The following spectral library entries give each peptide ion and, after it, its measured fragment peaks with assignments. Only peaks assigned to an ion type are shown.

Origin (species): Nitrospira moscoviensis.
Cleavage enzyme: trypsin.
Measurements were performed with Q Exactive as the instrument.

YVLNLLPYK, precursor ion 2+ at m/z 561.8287
84.081 [104] (imm K-NH3)
86.097 [605] (imm L/I)
87.056 [35] (imm N)
129.102 [183] (y1-H2O)
130.086 [60] (y1-NH3)
136.075 [999] (imm Y)
147.112 [169] (y1)
183.148 [52] (int LP-CO)
185.164 [62] (int VL-CO)
200.138 [56] (int LN-CO)
211.142 [25] (int LP)
213.159 [34] (int VL)
228.133 [208] (int LN)
233.127 [108] (int PY-CO)
235.143 [675] (a2)
245.128 [18] (b2-H2O)
261.122 [96] (int PY)
263.138 [167] (b2)
310.174 [95] (y2)
327.201 [27] (int VLN)
341.216 [180] (int LNL)
389.215 [25] (y3-H2O)
407.227 [557] (y3)
473.236 [19] (b4-NH3)
520.313 [70] (y4)
747.435 [45] (y6)
860.516 [101] (y7)
ID confidence: 99%

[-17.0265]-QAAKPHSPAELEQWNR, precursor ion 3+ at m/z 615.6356
175.118 [912] (y1)
226.117 [167] (a3)
352.178 [125] (b7^2)
475.242 [270] (y3)
586.269 [122] (y4-NH3)
603.296 [332] (y4)
685.339 [100] (b7-H2O)
703.347 [140] (b7)
732.335 [420] (y5)
845.423 [221] (y6)
974.453 [181] (y7)
983.457 [999] (b10-NH3)
1000.486 [109] (b10)
1045.504 [103] (y8)
1142.549 [105] (y9)
ID confidence: 99%

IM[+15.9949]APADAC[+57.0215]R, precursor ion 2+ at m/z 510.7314
86.097 [999] (imm L/I)
175.118 [158] (y1)
197.128 [210] (b2-CH4SO)
261.126 [459] (b2)
345.156 [172] (y6^2)
406.185 [235] (y3)
689.296 [526] (y6)
760.332 [441] (y7)
ID confidence: 99%

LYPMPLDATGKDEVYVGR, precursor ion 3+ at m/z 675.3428
175.118 [332] (y1)
201.104 [594] (int PM-CO)
229.099 [117] (int PM)
249.158 [684] (a2)
277.154 [108] (b2)
326.170 [420] (int PLD)
494.272 [296] (y4)
655.317 [194] (y12^2)
722.381 [173] (y6)
751.391 [150] (y14-H2O^2)
760.387 [999] (y14^2)
837.411 [144] (y7)
1022.520 [149] (y9)
1123.575 [143] (y10)
ID confidence: 99%

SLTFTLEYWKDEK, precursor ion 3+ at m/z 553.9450
120.080 [162] (imm F)
129.102 [197] (y1-H2O)
130.085 [53] (y1-NH3)
136.075 [82] (imm Y)
147.112 [78] (y1)
159.091 [119] (imm W)
173.128 [999] (a2)
187.143 [134] (int LT-CO)
201.122 [192] (b2)
215.138 [96] (int LT)
221.127 [434] (int TF-CO)
231.112 [43] (int TF-H2O)
243.134 [33] (int LE)
249.122 [165] (int TF)
258.143 [157] (y2-H2O)
276.154 [108] (y2)
284.160 [24] (b3-H2O)
315.180 [37] (int WK)
344.181 [40] (int TLE)
391.180 [79] (y3)
430.206 [33] (int WKD)
501.265 [31] (y4-H2O)
519.276 [76] (y4)
593.269 [30] (int YWKD)
705.356 [85] (y5)
868.413 [102] (y6)
979.440 [28] (y7-H2O)
997.456 [92] (y7)
1211.588 [67] (y9)
ID confidence: 99%

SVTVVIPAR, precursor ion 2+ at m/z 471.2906
70.066 [297] (imm P)
72.081 [385] (imm V)
74.061 [107] (imm T)
86.097 [705] (imm L/I)
112.087 [201] (imm R-NH3)
158.091 [226] (y1-NH3)
159.111 [999] (a2)
175.118 [841] (y1)
187.107 [364] (b2)
270.141 [216] (b3-H2O)
288.154 [165] (b3)
326.179 [244] (y3-NH3)
343.208 [288] (y3)
369.213 [121] (b4-H2O)
456.290 [264] (y4)
555.358 [712] (y5)
654.427 [158] (y6)
ID confidence: 99%